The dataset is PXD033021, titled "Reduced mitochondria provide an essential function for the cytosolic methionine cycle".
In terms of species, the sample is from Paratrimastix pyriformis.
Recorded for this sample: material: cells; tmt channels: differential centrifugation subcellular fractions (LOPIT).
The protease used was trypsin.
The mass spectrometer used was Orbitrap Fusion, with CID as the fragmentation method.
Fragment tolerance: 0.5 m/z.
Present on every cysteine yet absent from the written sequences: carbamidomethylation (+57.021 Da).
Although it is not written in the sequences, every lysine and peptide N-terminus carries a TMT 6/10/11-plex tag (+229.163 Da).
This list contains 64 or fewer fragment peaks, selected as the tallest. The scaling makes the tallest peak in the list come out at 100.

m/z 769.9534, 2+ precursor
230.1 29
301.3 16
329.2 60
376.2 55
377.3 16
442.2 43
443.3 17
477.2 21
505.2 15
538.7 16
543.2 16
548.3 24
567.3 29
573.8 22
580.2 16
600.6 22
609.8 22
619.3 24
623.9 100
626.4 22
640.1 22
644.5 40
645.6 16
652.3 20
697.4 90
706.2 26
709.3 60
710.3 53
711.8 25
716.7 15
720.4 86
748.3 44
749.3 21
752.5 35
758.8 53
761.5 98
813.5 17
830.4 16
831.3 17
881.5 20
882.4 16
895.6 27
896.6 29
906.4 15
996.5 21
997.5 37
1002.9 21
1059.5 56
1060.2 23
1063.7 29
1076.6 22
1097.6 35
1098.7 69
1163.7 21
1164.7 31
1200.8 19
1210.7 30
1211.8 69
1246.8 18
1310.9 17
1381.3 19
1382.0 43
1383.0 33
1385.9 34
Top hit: VITTWGFEK (prob. 99%)
Modified residues: only the fixed ones
Formula: C68[13C]8H117N13[15N]2O18
Monoisotopic mass: 1537.8910 Da
Error: +0.8 ppm
Bond coverage: 8 of 8
Species: Paratrimastix pyriformis
Precursor neutral mass: 1537.892 Da
Order not shown by the fragments: none
Labelled peaks:
230.1 29 ?
301.3 16 a1
329.2 60 b1
376.2 55 y1
377.3 16 y1 iso1
442.2 43 b2
443.3 17 b2 iso1
477.2 21 ?
505.2 15 y2
538.7 16 ?
543.2 16 b3
548.3 24 ?
567.3 29 ?
573.8 22 ?
580.2 16 ?
600.6 22 ?
609.8 22 ?
619.3 24 ?
623.9 100 ?
626.4 22 b4-H2O
640.1 22 ?
644.5 40 b4
645.6 16 b4 iso1
652.3 20 y3
697.4 90 ?
706.2 26 ?
709.3 60 y4
710.3 53 ?
711.8 25 ?
716.7 15 ?
720.4 86 ?
748.3 44 ?
749.3 21 ?
752.5 35 ?
758.8 53 ?
761.5 98 ?
813.5 17 ?
830.4 16 b5
831.3 17 ?
881.5 20 ?
882.4 16 ?
895.6 27 y5
896.6 29 ?
906.4 15 ?
996.5 21 y6
997.5 37 ?
1002.9 21 ?
1059.5 56 ?
1060.2 23 ?
1063.7 29 ?
1076.6 22 ?
1097.6 35 y7
1098.7 69 ?
1163.7 21 b8
1164.7 31 ?
1200.8 19 ?
1210.7 30 y8
1211.8 69 ?
1246.8 18 ?
1310.9 17 ?
1381.3 19 ?
1382.0 43 ?
1383.0 33 ?
1385.9 34 ?